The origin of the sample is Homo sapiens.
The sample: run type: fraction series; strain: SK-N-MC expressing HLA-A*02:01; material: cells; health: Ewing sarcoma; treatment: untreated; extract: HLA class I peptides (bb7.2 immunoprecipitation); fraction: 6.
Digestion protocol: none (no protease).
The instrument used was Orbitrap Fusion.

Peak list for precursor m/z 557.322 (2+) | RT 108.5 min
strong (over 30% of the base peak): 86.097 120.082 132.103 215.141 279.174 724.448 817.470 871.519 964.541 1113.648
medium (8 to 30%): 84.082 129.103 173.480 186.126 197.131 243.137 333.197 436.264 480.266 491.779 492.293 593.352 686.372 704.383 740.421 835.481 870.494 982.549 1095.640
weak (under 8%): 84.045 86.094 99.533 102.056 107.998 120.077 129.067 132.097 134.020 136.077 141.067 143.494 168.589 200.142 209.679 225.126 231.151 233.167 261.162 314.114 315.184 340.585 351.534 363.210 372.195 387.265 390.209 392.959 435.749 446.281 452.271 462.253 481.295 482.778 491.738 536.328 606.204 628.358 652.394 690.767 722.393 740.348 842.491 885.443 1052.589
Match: ELFGKFLFI (prob. 99%)
Calculated mass: 1112.6270 Da
Matched intensity: 74%
Protein: GPI alpha-1,4-mannosyltransferase I, catalytic subunit (PIGM, Q9H3S5)
Organism: Homo sapiens
Neutral mass: 1112.629 Da
Stretches of unproven order: E1-L2, G4-F6
Explained peaks:
mz,ion
1113.648,parent
120.082,imm(F)
871.519,y7
86.097,imm(L/I)
817.470,b7-H2O
964.541,b8-H2O
215.141,a2
279.174,y2
724.448,y6
132.103,y1
243.137,b2
982.549,b8
704.383,b6-H2O
835.481,b7
84.082,imm(K-NH3)
436.264,y7++
186.126,internal GK
480.266,internal FGKF
491.779,b8++
333.197,internal FGK
446.281,internal LFGK
722.393,b6
261.162,y2-H2O
225.126,b2-H2O
390.209,b3
372.195,b3-H2O
482.778,b8-H2O++
84.045,imm(E-H2O)
102.056,a1
536.328,internal KFLF